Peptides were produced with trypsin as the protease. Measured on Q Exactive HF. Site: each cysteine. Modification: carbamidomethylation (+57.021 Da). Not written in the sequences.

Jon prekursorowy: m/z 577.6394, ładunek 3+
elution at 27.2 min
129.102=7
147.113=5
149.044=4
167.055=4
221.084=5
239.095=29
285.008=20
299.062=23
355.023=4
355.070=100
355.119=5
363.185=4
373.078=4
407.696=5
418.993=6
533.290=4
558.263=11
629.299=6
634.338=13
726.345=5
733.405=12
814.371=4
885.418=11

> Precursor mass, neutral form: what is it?
It comes to 1729.896 Da, via (m/z − 1.00728) × 3.

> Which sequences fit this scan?
- RETGGGAQGALVTAVSEK | confident, 99%

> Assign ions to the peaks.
{"147.113": "y1", "363.185": "y3", "533.290": "y5", "634.338": "y6", "733.405": "y7", "558.263": "b6", "629.299": "b7", "814.371": "b9", "407.696": "b9++", "885.418": "b10", "129.102": "y1-H2O"}

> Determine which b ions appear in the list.
b6, b7, b9 and b10.

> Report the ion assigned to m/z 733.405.
m/z 733.405 is y7: the last 7 residues (VTAVSEK), charge 1+.

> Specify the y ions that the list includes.
y1, y3, y5, y6 and y7.